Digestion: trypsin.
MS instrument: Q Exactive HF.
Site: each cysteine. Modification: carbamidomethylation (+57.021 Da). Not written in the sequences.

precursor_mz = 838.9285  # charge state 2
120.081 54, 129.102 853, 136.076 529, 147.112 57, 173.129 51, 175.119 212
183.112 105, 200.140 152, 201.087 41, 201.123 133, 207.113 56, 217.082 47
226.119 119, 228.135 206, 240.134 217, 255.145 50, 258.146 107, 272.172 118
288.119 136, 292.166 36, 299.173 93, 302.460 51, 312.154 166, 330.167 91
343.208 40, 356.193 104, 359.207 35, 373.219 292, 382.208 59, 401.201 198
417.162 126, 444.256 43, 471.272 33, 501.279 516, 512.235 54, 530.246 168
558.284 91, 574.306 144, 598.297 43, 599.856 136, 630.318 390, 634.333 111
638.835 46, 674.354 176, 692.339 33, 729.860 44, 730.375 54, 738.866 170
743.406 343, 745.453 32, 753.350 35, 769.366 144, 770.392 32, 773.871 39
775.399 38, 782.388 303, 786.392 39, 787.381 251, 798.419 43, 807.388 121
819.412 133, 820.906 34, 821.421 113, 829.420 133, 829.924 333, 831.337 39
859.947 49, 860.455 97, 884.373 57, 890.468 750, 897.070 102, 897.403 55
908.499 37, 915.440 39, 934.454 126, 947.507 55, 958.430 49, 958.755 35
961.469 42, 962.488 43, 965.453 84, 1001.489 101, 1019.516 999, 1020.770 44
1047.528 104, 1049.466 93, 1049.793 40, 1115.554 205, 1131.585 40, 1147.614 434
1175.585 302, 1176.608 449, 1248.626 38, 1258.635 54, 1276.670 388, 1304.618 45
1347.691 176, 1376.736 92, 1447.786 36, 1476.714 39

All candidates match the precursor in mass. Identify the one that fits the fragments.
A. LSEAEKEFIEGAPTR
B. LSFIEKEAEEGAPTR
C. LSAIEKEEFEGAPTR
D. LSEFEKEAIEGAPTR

A. Matched b and y ion counts: 25 for A, 11 for B, 11 for C and 16 for D.

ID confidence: firm, 98%
Peak labels:
- F immonium, 120.081
- a2, 173.129
- y1, 175.119
- b2-H2O, 183.112
- int EA, 201.087
- b2, 201.123
- int SE, 217.082
- int GAP, 226.119
- int EK-H2O, 240.134
- int EK, 258.146
- int SEA, 288.119
- b3-H2O, 312.154
- b3, 330.167
- y3-NH3, 356.193
- y3, 373.219
- b4, 401.201
- int SEAE, 417.162
- y4, 444.256
- y5, 501.279
- b5-H2O, 512.235
- b5, 530.246
- y10²⁺, 574.306
- y6, 630.318
- y11²⁺, 638.835
- y12²⁺, 674.354
- b13-H2O²⁺, 692.339
- y13-H2O²⁺, 729.860
- y13²⁺, 738.866
- y7, 743.406
- b7-H2O, 769.366
- y14-NH3²⁺, 773.871
- y14²⁺, 782.388
- b7, 787.381
- parent-H2O²⁺, 829.924
- y8, 890.468
- b8, 934.454
- y9-H2O, 1001.489
- y9, 1019.516
- b9, 1047.528
- y10, 1147.614
- y11-H2O, 1258.635
- y11, 1276.670
- b12, 1304.618
- y12, 1347.691
- y13, 1476.714